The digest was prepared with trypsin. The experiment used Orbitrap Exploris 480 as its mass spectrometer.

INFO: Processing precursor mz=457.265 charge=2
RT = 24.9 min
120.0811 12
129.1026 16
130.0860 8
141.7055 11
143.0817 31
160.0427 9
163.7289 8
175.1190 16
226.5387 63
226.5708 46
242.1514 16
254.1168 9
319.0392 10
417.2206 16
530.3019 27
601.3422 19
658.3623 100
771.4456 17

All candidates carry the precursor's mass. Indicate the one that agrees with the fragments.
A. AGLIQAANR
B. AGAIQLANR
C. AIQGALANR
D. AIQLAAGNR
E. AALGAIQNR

Chosen: E (AALGAIQNR).

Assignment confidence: secure
Explained peaks:
143.0817,b(2)
175.1190,y(1)
242.1514,int(IQ)
417.2206,y(3)
530.3019,y(4)
601.3422,y(5)
658.3623,y(6)
771.4456,y(7)